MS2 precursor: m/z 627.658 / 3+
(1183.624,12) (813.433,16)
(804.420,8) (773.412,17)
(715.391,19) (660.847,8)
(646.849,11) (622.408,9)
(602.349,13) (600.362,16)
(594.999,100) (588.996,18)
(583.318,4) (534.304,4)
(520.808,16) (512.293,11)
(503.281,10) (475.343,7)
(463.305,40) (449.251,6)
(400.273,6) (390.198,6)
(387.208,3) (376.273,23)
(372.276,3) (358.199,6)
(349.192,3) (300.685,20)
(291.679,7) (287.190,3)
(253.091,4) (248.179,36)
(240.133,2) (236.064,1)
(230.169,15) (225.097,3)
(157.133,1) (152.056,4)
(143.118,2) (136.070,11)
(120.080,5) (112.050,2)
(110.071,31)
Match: (tmt)-C(cam)LVNGLS(ph)LDHSK(tmt)
How sure: 99%
Also possible: none found
Mods: a TMT 6/10/11-plex tag on the N-terminus, carbamidomethylation on C1, phosphorylation on S7 and a TMT 6/10/11-plex tag on K12 | Elemental formula: C72[13C]8H136N19[15N]2O26PS | Share of listed intensity explained: 67% | Backbone bonds with an ion: 8 of 11 | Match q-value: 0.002 | Order taken from the database: N4-G5, L6-L8
Fragment annotation: 376.273 y1; 463.305 y2; 600.362 y3; 300.685 y3 2+; 715.391 y4; 358.199 y4 2+; 390.198 b1; 503.281 b2; 602.349 b3; 773.412 b5; 291.679 y3-H2O 2+; 349.192 y4-H2O 2+; 449.251 y6-H3PO4 2+; 534.304 y8-H3PO4 2+; 1183.624 b9-H3PO4; 660.847 b10-H3PO4 2+; 594.999 precursor-H3PO4 3+; 225.097 internal-HS; 253.091 internal-DH; 110.071 H immonium; 230.169 cleaved tag

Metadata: In terms of species, the sample is from Homo sapiens. Sample details: strain: NCI-H1155; material: cells; health: lung cancer cell line; dose: 1 µM; time: 3 h; extract: IMAC phosphopeptide enrichment; tmt channels: DMSO vehicle, foretinib, cabozantinib (duplicates each). Protease used: trypsin. For these measurements the instrument was Q Exactive.